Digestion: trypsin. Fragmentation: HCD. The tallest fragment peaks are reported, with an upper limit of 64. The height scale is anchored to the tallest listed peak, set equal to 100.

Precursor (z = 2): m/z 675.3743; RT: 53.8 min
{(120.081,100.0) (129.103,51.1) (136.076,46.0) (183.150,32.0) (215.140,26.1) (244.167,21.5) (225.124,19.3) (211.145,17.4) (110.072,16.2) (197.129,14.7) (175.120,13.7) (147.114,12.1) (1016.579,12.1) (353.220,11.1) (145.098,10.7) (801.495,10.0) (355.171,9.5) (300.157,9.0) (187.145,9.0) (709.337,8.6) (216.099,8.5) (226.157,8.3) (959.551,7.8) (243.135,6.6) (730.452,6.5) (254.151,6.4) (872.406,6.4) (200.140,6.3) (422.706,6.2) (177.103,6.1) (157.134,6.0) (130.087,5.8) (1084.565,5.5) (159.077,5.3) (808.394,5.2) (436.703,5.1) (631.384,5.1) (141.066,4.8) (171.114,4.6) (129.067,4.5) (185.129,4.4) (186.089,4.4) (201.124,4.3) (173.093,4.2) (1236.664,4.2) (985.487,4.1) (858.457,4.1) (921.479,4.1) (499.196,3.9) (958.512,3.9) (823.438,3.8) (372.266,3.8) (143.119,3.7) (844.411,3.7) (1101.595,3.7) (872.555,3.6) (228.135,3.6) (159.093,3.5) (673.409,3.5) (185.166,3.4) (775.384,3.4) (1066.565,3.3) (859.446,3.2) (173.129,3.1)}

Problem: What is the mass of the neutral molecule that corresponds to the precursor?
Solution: The expression (m/z − 1.00728) × 2 evaluates to 1348.734 Da.

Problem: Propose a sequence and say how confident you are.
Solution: LGYGSAAVELLTR
Posterior probability: 99%

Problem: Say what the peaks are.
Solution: 175.120 -> y1, 631.384 -> y5, 730.452 -> y6, 801.495 -> y7, 959.551 -> y9, 1016.579 -> y10, 1236.664 -> y12, 171.114 -> b2, 143.119 -> a2, 136.076 -> Y immonium